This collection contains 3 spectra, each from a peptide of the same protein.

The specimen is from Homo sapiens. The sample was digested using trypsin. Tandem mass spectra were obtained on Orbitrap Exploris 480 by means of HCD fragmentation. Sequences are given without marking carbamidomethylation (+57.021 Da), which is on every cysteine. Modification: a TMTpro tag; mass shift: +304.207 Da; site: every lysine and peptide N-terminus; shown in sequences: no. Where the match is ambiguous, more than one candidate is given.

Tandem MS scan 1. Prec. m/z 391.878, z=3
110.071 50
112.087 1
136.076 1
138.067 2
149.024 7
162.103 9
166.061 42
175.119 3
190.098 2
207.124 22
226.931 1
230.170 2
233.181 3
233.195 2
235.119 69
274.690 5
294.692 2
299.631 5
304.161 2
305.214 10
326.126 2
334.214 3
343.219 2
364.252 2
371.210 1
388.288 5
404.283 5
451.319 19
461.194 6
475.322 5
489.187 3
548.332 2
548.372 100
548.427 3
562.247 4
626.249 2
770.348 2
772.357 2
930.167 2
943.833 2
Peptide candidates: {"VAHEEER": 0.98}
Interpreted peaks:
m/z 110.071: Imm-H
m/z 112.087: Imm-R-NH3
m/z 175.119: y1
m/z 304.161: y2
m/z 305.214: tag ion
m/z 371.210: b4^2+
m/z 404.283: b1
m/z 475.322: b2
m/z 562.247: y4
m/z 770.348: y6

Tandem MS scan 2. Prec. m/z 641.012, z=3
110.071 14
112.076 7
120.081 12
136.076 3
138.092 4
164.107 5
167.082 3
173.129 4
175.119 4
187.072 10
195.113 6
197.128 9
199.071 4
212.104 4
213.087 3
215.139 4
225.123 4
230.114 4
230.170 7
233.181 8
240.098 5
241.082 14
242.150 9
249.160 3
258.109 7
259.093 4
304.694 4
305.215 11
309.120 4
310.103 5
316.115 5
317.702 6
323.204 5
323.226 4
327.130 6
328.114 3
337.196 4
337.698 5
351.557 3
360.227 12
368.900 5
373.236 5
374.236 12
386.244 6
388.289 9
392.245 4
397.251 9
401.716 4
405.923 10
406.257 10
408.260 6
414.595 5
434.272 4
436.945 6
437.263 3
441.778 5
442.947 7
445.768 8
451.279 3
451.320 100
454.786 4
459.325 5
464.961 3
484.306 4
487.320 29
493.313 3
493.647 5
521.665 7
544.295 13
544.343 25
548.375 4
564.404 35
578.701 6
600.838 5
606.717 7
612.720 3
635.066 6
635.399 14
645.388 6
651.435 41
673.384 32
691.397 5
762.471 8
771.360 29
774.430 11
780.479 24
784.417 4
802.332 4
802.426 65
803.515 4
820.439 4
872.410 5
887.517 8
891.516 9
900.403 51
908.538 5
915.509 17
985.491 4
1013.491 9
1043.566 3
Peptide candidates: {"S[+79.9663]LGEEIQESLK": 0.99}
Interpreted peaks:
m/z 187.072: int. GE
m/z 230.114: int. QE-CO
m/z 240.098: int. QE-H2O
m/z 241.082: int. EE-H2O
m/z 242.150: int. IQ
m/z 258.109: int. QE
m/z 259.093: int. EE
m/z 305.215: tag ion
m/z 316.115: int. GEE
m/z 445.768: y5-H2O^2+
m/z 451.320: y1
m/z 487.320: b2-H3PO4
m/z 544.343: b3-H3PO4
m/z 564.404: y2
m/z 651.435: y3
m/z 673.384: b4-H3PO4
m/z 762.471: y4-H2O
m/z 771.360: b4
m/z 780.479: y4
m/z 802.426: b5-H3PO4
m/z 872.410: a5
m/z 891.516: y5-NH3
m/z 900.403: b5
m/z 908.538: y5
m/z 915.509: b6-H3PO4
m/z 985.491: a6
m/z 1013.491: b6
m/z 1043.566: b7-H3PO4

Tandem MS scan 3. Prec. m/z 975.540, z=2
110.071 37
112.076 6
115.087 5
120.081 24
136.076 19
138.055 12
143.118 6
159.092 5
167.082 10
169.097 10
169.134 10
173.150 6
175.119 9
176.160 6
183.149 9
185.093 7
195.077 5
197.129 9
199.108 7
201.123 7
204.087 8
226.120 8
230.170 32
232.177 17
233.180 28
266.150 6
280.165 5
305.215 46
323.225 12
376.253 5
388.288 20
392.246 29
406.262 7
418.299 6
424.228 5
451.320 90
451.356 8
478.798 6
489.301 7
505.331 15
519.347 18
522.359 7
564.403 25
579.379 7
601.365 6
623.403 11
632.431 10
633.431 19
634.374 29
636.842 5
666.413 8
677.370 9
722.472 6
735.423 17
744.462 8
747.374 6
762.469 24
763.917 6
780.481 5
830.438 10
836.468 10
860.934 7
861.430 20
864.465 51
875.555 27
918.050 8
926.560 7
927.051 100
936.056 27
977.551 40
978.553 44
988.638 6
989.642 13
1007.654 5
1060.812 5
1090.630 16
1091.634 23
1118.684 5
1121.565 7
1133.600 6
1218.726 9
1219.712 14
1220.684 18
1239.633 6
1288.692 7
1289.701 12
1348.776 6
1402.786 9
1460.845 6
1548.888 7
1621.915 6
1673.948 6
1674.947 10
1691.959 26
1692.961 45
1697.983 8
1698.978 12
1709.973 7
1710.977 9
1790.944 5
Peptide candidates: {"SLETEILES[+79.9663]LK": 0.99}
Interpreted peaks:
m/z 305.215: tag ion
m/z 392.246: b1
m/z 451.320: y1
m/z 505.331: b2
m/z 564.403: y2
m/z 633.431: y3-H3PO4
m/z 634.374: b3
m/z 735.423: b4
m/z 762.469: y4-H3PO4
m/z 836.468: a5
m/z 864.465: b5
m/z 875.555: y5-H3PO4
m/z 926.560: precursor-H3PO4^2+
m/z 977.551: b6
m/z 978.553: b6 M+1
m/z 988.638: y6-H3PO4
m/z 1090.630: b7
m/z 1218.726: y8-H3PO4
m/z 1288.692: b9-H3PO4
m/z 1460.845: y10-H3PO4

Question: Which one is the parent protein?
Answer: Nestin (NES, P48681).